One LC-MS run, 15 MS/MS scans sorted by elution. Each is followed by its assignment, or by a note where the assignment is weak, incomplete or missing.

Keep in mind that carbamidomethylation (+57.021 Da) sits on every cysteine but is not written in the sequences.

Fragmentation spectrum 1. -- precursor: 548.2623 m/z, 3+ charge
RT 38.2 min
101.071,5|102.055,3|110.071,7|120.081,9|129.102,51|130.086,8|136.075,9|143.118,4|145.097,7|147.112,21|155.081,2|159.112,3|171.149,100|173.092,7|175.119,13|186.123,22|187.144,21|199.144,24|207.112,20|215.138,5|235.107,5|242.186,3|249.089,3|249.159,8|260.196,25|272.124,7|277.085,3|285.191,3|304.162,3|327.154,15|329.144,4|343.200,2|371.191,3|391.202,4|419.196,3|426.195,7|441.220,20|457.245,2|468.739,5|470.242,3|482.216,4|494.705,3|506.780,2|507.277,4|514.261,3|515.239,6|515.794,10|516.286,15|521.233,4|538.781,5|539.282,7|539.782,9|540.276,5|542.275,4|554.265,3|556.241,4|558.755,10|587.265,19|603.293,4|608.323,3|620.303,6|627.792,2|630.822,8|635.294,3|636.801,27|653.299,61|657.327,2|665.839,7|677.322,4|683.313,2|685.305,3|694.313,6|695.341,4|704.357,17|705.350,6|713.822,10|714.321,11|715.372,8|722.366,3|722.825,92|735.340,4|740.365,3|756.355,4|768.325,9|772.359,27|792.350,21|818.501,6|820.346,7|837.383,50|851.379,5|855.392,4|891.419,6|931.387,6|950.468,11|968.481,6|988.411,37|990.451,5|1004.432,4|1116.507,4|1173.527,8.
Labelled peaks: -
Candidates, best first: no peptide assigned
Precursor neutral mass: 1641.765 Da

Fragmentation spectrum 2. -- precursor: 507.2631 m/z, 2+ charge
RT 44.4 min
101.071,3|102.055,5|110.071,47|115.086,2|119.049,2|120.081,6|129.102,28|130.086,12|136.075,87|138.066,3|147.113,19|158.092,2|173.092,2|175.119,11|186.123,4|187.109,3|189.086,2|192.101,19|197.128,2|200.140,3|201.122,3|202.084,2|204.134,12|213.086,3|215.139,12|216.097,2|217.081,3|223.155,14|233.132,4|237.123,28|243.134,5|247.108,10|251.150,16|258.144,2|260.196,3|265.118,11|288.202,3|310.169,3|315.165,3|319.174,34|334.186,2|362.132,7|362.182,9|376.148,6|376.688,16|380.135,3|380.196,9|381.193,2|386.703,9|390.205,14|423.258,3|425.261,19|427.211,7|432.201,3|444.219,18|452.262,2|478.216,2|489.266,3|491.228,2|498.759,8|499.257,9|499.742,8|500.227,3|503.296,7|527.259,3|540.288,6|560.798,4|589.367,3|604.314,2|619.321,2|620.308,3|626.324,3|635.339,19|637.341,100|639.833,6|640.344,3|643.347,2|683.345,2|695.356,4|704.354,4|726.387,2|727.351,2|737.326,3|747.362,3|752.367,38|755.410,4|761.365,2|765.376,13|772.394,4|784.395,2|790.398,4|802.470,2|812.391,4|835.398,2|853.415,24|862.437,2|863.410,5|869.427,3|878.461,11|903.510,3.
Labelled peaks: -
Candidates, best first: no confident match
Precursor neutral mass: 1012.512 Da

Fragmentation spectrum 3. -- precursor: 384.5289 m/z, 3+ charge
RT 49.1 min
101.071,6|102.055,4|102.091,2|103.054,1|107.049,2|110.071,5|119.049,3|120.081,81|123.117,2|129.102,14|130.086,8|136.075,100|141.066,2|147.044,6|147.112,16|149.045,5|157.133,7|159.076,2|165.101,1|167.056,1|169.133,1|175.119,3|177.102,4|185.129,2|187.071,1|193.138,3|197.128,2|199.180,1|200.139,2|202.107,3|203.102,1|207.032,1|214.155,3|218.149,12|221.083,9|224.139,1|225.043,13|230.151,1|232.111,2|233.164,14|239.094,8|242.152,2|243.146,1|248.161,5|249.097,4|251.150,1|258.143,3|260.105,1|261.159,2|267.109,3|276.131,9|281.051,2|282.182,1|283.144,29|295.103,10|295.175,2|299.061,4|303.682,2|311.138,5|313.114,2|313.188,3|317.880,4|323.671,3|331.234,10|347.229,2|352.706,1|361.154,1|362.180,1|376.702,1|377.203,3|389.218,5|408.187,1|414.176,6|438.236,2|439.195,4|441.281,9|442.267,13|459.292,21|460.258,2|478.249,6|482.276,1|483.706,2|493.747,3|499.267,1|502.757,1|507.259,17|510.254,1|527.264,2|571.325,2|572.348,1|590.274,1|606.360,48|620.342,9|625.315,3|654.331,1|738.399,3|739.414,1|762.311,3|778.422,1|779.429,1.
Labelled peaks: 147.112 -> y1 +K, 377.203 -> y3 +TE, 478.249 -> y4 +T, 625.315 -> y5 +F, 738.399 -> y6 +L, 438.236 -> y7++ +H, 502.757 -> y8++ +E, 414.176 -> b3 +FEH, 527.264 -> b4 +L, 129.102 -> y1-H2O, 130.086 -> y1-NH3, 258.143 -> y2-H2O, 493.747 -> y8-H2O++, 499.267 -> a4, 102.055 -> immonium E, 110.071 -> immonium H, 120.081 -> immonium F
Candidates, best first:
#1 FEHLFTTEK (0.98)
Modified residues: none | Precursor mass error: -0.9 ppm | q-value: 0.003 | Precursor neutral mass: 1150.565 Da

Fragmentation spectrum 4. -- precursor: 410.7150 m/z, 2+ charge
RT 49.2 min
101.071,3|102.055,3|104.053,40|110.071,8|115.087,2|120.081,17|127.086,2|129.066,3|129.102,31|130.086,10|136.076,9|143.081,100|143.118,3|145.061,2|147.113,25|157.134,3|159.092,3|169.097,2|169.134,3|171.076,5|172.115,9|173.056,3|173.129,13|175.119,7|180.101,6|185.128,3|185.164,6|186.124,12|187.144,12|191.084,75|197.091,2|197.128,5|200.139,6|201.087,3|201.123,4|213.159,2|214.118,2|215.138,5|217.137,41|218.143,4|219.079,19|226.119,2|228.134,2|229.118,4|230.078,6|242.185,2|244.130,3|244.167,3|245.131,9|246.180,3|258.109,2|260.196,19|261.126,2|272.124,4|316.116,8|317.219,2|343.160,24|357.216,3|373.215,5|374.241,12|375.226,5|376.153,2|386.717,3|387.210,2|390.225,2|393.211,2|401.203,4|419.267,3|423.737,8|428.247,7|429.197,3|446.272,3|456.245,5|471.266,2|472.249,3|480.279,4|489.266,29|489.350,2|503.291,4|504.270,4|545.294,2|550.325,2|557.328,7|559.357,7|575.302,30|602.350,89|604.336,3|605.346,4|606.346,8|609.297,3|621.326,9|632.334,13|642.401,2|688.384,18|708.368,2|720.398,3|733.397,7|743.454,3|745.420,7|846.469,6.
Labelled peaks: 147.113 -> y1 +K, 260.196 -> y2 +I, 374.241 -> y3 +N, 489.266 -> y4 +D, 602.350 -> y5 +I, 733.397 -> y6 +M, 219.079 -> b2 +SM, 129.102 -> y1-H2O, 130.086 -> y1-NH3, 242.185 -> y2-H2O, 357.216 -> y3-NH3, 191.084 -> a2, 343.160 -> internal-IDN, 456.245 -> internal-IDNI, 104.053 -> immonium M
Candidates, best first:
#1 SMIDNIK (0.95)
Modified residues: none | Precursor mass error: -0.7 ppm | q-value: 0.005 | Precursor neutral mass: 819.415 Da

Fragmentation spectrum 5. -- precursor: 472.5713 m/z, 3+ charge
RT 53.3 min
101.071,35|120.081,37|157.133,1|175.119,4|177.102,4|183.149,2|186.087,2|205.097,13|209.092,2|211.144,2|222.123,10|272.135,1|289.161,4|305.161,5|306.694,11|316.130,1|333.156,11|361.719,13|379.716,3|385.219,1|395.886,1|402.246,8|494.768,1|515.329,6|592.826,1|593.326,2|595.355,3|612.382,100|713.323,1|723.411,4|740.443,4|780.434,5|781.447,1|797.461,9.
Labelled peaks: -
Candidates, best first: unknown
Precursor neutral mass: 1414.692 Da
Seems to contain ions of: FGQPILNR, charge 2, m/z 472.77; its peaks: 175.119 -> y1, 205.097 -> b2, 289.161 -> y2, 333.156 -> b3, 402.246 -> y3, 515.329 -> y4, 612.382 -> y5, 740.443 -> y6, 797.461 -> y7

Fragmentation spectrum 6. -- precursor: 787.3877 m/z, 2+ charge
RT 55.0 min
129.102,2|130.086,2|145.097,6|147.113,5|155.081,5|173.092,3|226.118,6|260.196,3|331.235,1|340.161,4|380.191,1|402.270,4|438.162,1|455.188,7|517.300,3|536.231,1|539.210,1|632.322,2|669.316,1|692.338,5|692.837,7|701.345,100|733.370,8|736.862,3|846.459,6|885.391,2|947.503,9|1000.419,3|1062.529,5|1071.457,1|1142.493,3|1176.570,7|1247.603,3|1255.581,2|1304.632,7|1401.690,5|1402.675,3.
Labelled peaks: 147.113 -> y1 +K, 260.196 -> y2 +L, 331.235 -> y3 +A, 402.270 -> y4 +A, 517.300 -> y5 +D, 632.322 -> y6 +D, 733.370 -> y7 +T, 846.459 -> y8 +L, 947.503 -> y9 +T, 1062.529 -> y10 +D, 1176.570 -> y11 +N, 1247.603 -> y12 +A, 1304.632 -> y13 +G, 1401.690 -> y14 +P, 701.345 -> y14++, 736.862 -> y15++ +A, 173.092 -> b2 +TA, 129.102 -> y1-H2O, 130.086 -> y1-NH3, 692.338 -> y14-H2O++, 692.837 -> y14-NH3++, 155.081 -> b2-H2O, 380.191 -> b5-H2O, 145.097 -> a2, 226.118 -> internal-APG, 340.161 -> internal-PGAN, 455.188 -> internal-PGAND
Candidates, best first:
#1 TAPGANDTLTDDAALK (0.98)
Modified residues: none | Precursor mass error: -1.4 ppm | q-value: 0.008 | Precursor neutral mass: 1572.761 Da

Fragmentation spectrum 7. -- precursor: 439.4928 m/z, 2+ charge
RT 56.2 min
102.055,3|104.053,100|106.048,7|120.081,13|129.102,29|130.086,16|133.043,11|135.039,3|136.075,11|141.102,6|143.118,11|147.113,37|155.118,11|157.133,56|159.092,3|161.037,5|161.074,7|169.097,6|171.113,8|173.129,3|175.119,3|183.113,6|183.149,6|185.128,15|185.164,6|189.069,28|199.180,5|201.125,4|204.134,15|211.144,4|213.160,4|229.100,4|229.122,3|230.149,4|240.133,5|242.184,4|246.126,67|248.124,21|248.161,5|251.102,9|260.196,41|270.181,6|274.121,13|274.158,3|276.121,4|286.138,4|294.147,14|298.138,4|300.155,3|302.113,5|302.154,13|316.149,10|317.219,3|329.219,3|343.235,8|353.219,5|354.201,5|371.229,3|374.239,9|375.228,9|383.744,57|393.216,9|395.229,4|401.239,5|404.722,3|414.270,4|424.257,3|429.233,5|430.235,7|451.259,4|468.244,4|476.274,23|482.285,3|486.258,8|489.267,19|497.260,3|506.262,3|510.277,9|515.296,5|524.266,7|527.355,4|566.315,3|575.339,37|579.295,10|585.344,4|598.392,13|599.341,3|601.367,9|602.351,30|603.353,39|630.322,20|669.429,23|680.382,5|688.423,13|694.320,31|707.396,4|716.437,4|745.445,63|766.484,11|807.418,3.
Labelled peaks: -
Candidates, best first: none found
Precursor neutral mass: 876.971 Da
Seems to contain ions of: LPAALAPVK, charge 2, m/z 440.29; its peaks: 147.113 -> y1, 211.144 -> b2, 343.235 -> y3, 353.219 -> b4, 414.270 -> y4, 527.355 -> y5, 598.392 -> y6, 669.429 -> y7, 766.484 -> y8

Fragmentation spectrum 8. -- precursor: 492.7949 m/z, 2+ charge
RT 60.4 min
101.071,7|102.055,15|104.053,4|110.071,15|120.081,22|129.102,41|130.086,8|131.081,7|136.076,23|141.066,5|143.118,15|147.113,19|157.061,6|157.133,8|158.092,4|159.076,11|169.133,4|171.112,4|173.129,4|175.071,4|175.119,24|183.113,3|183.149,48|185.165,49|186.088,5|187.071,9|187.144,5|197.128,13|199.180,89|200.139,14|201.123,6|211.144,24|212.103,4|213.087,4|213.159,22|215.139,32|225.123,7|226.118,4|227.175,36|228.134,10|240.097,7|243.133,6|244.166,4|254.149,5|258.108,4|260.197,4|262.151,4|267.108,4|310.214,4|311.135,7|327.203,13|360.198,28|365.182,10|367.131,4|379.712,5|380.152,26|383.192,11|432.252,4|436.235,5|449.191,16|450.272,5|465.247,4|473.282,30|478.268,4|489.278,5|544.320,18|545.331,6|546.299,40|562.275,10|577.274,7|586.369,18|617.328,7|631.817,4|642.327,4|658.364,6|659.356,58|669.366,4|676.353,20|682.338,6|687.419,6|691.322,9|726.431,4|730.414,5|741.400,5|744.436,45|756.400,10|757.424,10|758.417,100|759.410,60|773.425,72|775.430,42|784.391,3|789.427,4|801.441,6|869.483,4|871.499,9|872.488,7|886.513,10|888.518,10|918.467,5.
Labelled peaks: 147.113 -> y1 +K, 544.320 -> y5, 758.417 -> y7 +VD, 379.712 -> y7++, 871.499 -> y8 +L, 227.175 -> b2 +IL, 129.102 -> y1-H2O, 130.086 -> y1-NH3, 199.180 -> a2
Candidates, best first:
#1 ILVDRPSGK (0.65)
#2 other (0.35)
Precursor neutral mass: 983.575 Da
Looks chimeric with: ELGTLLGQR, charge 2, m/z 493.79; its peaks: 175.119 -> y1, 243.133 -> b2, 360.198 -> y3, 473.282 -> y4, 586.369 -> y5, 687.419 -> y6, 744.436 -> y7

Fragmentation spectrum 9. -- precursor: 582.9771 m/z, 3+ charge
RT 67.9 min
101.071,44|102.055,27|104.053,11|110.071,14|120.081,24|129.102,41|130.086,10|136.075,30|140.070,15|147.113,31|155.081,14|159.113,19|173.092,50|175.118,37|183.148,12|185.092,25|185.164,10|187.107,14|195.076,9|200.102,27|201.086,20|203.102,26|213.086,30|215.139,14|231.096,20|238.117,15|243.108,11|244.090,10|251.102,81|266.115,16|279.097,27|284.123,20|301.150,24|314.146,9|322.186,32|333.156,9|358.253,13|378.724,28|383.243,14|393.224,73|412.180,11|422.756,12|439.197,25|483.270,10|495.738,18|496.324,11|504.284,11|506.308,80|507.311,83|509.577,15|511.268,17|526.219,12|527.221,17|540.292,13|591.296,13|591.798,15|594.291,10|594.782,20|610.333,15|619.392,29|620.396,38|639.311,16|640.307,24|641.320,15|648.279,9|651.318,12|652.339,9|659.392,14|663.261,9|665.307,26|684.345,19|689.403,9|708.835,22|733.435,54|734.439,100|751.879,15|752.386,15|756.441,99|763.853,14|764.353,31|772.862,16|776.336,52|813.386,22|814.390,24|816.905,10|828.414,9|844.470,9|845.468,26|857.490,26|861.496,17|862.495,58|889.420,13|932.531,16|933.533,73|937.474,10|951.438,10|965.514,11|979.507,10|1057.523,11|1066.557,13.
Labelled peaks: -
Candidates, best first: none found
Precursor neutral mass: 1745.909 Da
Seems to contain ions of: ETAQNILAFR, charge 2, m/z 581.81; its peaks: 175.118 -> y1, 231.096 -> b2, 322.186 -> y2, 393.224 -> y3, 506.308 -> y4, 619.392 -> y5, 733.435 -> y6, 861.496 -> y7, 932.531 -> y8

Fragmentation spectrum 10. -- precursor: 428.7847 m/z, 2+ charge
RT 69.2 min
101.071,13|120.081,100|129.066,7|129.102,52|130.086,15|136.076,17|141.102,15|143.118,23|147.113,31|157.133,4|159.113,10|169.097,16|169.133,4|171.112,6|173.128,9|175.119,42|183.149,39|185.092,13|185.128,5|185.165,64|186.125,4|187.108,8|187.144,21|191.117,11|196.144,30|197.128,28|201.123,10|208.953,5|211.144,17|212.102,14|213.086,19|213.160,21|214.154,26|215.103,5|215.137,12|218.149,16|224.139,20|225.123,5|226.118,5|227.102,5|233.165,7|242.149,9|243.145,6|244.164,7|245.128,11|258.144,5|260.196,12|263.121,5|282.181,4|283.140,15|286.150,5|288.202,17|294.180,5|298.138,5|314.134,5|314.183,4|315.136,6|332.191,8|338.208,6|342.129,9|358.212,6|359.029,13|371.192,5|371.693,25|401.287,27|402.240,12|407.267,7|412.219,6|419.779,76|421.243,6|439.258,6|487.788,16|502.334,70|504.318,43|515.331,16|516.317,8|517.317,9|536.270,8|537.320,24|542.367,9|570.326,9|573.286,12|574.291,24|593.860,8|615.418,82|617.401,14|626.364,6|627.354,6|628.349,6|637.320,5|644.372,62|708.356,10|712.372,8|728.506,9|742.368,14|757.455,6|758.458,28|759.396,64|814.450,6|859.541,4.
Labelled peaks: 175.119 -> y1 +R, 288.202 -> y2 +I, 401.287 -> y3 +L, 502.334 -> y4 +T, 615.418 -> y5 +L, 728.506 -> y6 +L, 242.149 -> b2 +QL, 224.139 -> b2-H2O, 225.123 -> b2-NH3, 338.208 -> b3-NH3, 439.258 -> b4-NH3, 101.071 -> a1, 214.154 -> a2, 419.779 -> p-H2O++
Candidates, best first:
#1 QLLTLIR (0.95)
Modified residues: none | Precursor mass error: +0.8 ppm | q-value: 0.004 | Precursor neutral mass: 855.555 Da
Looks chimeric with: VIVDNKIPFIK, charge 3, m/z 429.27; its peaks: 147.113 -> y1, 213.160 -> b2, 260.196 -> y2, 407.267 -> y3, 504.318 -> y4, 617.401 -> y5, 859.541 -> y7

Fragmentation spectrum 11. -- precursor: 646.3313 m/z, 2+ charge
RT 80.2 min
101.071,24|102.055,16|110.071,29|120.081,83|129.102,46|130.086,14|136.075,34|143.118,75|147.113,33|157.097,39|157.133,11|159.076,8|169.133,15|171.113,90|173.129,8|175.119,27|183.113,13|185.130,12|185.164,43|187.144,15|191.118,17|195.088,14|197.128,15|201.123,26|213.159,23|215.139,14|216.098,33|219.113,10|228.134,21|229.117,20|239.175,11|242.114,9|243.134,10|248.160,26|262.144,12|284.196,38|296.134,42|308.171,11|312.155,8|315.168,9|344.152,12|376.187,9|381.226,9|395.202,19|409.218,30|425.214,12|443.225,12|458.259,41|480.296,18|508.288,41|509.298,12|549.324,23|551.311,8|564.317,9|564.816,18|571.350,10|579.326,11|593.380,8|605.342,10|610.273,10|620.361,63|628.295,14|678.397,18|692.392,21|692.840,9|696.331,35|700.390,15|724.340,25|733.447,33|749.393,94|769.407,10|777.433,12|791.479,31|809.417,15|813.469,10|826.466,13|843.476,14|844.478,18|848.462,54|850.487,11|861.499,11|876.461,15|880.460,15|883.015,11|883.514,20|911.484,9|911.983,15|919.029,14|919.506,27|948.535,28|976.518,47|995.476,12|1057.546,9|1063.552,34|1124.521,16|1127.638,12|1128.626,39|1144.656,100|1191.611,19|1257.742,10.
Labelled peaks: -
Candidates, best first: unidentified
Precursor neutral mass: 1290.648 Da
Seems to contain ions of: VALVTGHIPVSQIASTITK, charge 3, m/z 645.71; its peaks: 147.113 -> y1, 171.113 -> b2, 248.160 -> y2, 284.196 -> b3, 549.324 -> y5, 620.361 -> y6, 678.397 -> b7, 733.447 -> y7, 791.479 -> b8, 861.499 -> y8, 948.535 -> y9, 1144.656 -> y11, 1257.742 -> y12

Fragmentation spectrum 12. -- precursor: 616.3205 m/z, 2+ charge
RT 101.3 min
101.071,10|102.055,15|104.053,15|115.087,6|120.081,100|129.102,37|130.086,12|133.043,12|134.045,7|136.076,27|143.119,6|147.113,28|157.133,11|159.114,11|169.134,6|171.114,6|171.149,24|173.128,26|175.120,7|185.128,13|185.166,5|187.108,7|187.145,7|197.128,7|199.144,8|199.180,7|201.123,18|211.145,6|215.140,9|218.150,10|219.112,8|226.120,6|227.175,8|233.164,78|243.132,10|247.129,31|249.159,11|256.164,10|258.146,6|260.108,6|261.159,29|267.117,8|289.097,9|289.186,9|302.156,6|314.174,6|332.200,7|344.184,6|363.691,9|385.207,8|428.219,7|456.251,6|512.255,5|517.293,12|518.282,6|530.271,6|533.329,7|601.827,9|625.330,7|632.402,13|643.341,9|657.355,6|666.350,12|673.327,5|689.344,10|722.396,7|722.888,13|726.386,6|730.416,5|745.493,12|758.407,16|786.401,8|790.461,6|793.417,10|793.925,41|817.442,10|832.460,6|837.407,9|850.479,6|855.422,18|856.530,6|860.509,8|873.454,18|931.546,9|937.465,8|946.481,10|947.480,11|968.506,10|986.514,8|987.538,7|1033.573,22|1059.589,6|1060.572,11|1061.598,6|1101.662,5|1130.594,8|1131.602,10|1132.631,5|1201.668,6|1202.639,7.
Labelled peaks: -
Candidates, best first: unidentified
Precursor neutral mass: 1230.626 Da

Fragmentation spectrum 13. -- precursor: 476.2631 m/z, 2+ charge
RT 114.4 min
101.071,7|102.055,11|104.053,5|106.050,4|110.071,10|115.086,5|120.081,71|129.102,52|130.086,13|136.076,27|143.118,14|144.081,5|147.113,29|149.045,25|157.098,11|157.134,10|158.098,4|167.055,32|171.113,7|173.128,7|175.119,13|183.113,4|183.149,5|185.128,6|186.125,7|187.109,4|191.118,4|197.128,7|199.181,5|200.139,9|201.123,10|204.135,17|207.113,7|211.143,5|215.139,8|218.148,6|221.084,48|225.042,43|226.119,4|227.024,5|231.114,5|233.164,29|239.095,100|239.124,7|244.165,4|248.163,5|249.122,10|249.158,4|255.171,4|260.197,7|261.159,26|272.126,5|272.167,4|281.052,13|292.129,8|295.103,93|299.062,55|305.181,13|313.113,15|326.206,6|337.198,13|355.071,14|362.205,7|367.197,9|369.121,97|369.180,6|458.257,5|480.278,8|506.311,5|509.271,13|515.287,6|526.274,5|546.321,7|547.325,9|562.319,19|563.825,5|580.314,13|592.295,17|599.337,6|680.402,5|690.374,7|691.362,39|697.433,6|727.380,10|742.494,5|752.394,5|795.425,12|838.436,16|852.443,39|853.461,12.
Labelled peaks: -
Candidates, best first: unassigned
Precursor neutral mass: 950.512 Da
Seems to contain ions of: IFVTEGTGK, charge 2, m/z 476.26; its peaks: 147.113 -> y1, 204.135 -> y2, 261.159 -> b2, 305.181 -> y3, 362.205 -> y4, 592.295 -> y6, 691.362 -> y7, 838.436 -> y8

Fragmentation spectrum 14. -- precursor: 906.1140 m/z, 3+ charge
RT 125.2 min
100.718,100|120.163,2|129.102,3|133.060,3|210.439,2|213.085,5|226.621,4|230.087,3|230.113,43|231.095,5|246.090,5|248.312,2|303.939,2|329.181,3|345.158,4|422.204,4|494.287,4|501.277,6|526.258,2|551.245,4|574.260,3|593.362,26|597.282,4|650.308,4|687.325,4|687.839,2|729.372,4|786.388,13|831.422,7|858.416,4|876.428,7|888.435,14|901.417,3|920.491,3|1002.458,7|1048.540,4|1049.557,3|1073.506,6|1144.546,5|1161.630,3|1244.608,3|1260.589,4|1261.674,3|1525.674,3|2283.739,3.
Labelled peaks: -
Candidates, best first: unidentified
Precursor neutral mass: 2715.320 Da
Seems to contain ions of: NMVTGAAQMDGAIIVVAATDGPMPQTR, charge 3, m/z 905.78; its peaks: 246.090 -> b2, 345.158 -> b3, 501.277 -> y4, 729.372 -> y6, 786.388 -> y7, 901.417 -> y8, 1073.506 -> y10, 1144.546 -> y11

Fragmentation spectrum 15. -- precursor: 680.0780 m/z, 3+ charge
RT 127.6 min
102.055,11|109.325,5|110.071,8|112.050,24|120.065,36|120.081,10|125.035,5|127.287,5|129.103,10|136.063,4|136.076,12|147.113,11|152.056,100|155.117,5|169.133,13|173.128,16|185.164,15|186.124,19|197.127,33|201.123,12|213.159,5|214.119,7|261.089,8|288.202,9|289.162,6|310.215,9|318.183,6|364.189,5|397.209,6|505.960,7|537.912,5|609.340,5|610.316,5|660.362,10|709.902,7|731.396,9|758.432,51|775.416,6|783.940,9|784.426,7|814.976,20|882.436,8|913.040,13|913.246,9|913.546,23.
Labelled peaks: -
Candidates, best first: none found
Precursor neutral mass: 2037.212 Da

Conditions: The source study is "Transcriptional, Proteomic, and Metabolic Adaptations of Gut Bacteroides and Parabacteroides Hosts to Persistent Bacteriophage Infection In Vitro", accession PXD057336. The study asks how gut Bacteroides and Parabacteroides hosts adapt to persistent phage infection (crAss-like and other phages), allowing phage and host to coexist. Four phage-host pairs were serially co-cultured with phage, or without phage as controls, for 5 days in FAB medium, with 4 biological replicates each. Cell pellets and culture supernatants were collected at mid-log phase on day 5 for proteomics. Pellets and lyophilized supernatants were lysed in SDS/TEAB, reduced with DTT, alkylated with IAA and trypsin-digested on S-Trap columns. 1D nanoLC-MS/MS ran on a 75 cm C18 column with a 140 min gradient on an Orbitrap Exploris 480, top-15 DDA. The digesting enzyme was trypsin. Note that the data were acquired on Orbitrap Exploris 480 with HCD fragmentation.